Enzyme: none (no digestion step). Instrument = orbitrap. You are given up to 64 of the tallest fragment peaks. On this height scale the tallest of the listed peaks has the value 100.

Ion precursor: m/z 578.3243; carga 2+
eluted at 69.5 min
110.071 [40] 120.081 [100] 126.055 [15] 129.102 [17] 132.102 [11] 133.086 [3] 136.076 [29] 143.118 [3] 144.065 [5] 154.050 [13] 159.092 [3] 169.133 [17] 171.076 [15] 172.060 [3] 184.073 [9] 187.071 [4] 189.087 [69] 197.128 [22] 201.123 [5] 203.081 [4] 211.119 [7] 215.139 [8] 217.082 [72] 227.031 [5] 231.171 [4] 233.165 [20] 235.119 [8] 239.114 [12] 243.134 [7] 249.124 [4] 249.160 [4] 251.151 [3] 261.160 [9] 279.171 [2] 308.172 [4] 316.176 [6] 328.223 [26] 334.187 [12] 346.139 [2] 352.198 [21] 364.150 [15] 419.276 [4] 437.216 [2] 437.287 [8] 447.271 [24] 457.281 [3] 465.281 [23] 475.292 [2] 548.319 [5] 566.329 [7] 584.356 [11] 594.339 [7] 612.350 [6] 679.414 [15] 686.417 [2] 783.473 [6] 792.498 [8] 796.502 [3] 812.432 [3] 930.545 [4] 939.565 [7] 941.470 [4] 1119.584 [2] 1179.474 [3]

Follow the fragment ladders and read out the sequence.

The precursor m/z of 578.3243 at charge 2+ translates to a neutral mass of 1154.634 Da.

Starting from water plus a proton (19.018), the y series reads from the C-terminus:
y1 132.102: +113.084 = L/I
y2 231.171: +99.069 = V
y3 328.223: +97.052 = P
y4 465.281: +137.058 = H
y5 566.329: +101.048 = T
y6 679.414: +113.085 = L/I
y7 792.498: +113.084 = L/I
y8 939.565: +147.067 = F
MH+ exceeds the last y ion by 216.08, corresponding to a gap that could be C + L/I, or D + T, or E + S

Take a proton (1.007) as the start and read the b series from the N-terminus:
b2 217.082: +216.075 = a gap that could be C + L/I, or D + T, or E + S
b3 364.150: +147.068 = F

Putting the steps together: {216.075}FLLTHPVL. This is not a full sequence. L = Leu or Ile.

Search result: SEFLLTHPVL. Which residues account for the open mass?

Gap 216.075 -> SE (216.075)
Total: 1154.634 Da calculated, 1154.634 Da from the precursor.

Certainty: confident
Interpreted peaks:
immonium H	110.071
immonium F	120.081
y1	132.102
internal PV-CO	169.133
a2	189.087
internal PV	197.128
internal TH-CO	211.119
internal LT	215.139
b2	217.082
y2	231.171
internal FL-CO	233.165
internal HP	235.119
internal TH	239.114
internal FL	261.160
y3	328.223
internal HPV	334.187
b3-H2O	346.139
internal LTH	352.198
b3	364.150
y4-H2O	447.271
y4	465.281
internal FLLT	475.292
y5-H2O	548.319
y5	566.329
y6	679.414
y7	792.498
y8	939.565